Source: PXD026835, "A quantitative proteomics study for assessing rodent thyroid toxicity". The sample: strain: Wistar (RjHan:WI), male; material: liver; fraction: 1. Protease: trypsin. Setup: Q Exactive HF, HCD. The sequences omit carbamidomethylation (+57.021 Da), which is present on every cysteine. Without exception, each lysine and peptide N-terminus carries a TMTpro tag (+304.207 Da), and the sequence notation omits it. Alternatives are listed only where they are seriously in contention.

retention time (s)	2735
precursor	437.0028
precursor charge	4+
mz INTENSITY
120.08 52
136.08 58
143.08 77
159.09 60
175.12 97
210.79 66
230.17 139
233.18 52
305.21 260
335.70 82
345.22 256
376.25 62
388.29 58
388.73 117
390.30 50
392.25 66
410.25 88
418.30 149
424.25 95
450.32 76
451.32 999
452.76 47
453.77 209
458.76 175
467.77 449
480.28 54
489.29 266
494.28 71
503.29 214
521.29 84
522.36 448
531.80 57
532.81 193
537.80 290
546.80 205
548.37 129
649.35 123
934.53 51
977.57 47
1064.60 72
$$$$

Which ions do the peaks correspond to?
451.32 [y1] | 522.36 [y2] | 345.22 [b3²⁺] | 388.73 [b4²⁺] | 424.25 [b5²⁺] | 934.53 [b6] | 467.77 [b6²⁺] | 503.29 [b7²⁺] | 546.80 [b8²⁺] | 458.76 [b6-H2O²⁺] | 494.28 [b7-H2O²⁺] | 537.80 [b8-H2O²⁺] | 305.21 [intact tag]

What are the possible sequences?
RLDSASASMAK
Posterior probability: 99%

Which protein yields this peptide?
Long-chain specific acyl-CoA dehydrogenase, mitochondrial (Acadl, P15650), residues 359 to 369.

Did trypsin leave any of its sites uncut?
1 altogether: after R1.

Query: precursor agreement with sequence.
The error is +1.3 ppm relative to the theoretical m/z of 437.0022.

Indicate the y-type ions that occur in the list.
y1 and y2.